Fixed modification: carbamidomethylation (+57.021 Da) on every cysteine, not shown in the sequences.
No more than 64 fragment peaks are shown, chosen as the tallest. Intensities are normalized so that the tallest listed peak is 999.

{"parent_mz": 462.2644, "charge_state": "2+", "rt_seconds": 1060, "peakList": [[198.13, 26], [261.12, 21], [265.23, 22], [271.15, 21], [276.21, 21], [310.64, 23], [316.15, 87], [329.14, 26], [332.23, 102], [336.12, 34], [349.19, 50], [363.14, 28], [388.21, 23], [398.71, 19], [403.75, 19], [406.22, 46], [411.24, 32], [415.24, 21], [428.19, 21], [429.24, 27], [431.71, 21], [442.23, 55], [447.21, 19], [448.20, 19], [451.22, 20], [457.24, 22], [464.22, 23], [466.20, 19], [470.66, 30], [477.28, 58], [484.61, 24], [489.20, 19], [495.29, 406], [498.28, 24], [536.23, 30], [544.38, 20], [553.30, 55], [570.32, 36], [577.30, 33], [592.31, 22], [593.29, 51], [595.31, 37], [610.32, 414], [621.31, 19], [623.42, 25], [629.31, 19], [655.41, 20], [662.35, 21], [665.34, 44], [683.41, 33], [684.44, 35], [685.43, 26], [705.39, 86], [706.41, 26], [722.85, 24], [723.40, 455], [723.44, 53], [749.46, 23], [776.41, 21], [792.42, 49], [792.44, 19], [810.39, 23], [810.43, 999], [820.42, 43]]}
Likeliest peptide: LSIDYGKK (about even, 50%) or LSLDYGKK (about even, 50%)
Leucine and isoleucine cannot be told apart here.
Neutral mass: 922.514 Da
What each peak is, taking the likeliest candidate: 316.15 int SID; 332.23 y3; 349.19 int YGK; 429.24 b4; 477.28 y4-18; 495.29 y4; 593.29 y5-17; 610.32 y5; 705.39 y6-18; 723.40 y6; 792.42 y7-18; 810.43 y7

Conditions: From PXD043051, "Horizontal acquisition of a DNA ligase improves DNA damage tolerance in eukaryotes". Sample from Adineta vaga. The sample: material: whole animal soluble protein extract. Proteins were digested with trypsin. The instrument used was timsTOF Pro.